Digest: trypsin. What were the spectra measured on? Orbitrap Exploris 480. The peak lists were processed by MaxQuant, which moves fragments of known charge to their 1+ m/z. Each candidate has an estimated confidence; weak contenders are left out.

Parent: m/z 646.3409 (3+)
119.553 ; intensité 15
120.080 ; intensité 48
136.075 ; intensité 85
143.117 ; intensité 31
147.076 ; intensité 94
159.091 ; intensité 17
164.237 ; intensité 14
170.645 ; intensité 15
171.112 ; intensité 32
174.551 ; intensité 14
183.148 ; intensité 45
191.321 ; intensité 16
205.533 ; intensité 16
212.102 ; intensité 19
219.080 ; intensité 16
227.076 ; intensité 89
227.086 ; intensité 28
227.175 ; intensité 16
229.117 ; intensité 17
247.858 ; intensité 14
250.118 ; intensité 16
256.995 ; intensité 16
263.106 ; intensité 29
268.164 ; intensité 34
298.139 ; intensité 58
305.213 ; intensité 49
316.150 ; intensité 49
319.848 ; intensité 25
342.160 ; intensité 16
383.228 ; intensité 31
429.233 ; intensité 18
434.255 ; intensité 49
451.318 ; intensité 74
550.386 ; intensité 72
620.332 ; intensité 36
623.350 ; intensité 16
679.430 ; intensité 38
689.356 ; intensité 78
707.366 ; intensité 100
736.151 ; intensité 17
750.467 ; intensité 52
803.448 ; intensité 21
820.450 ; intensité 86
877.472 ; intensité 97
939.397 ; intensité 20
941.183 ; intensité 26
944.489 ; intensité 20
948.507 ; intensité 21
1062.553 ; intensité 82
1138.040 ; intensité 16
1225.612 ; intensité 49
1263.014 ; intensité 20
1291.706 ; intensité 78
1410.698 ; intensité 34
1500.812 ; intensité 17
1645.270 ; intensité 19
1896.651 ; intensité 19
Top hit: (tmtpro)-EWSLGANYAGGPLGIGA
Reliability: secure, 99%
Modified residues: a TMTpro tag on the N-terminus
Calculated monoisotopic mass: 1936.0015 Da
Precursor error: -0.3 ppm
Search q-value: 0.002
Neutral mass: 1936.001 Da
Peptide ends: one end was not made by the enzyme
Order not shown by the fragments: A9-G11, P12-I15, G16-A17
Matched peaks: b3+ 707.366; b5+ 877.472; y2+ 147.076; b4+ 820.450; imm. Y 136.075; b7+ 1062.553; b3-H2O+ 689.356; tag ion 305.213; b8+ 1225.612; b1+ 434.255; b2+ 620.332; b11+ 1410.698; internal GPL 268.164; b6+ 948.507; internal GGP 212.102; imm. W 159.091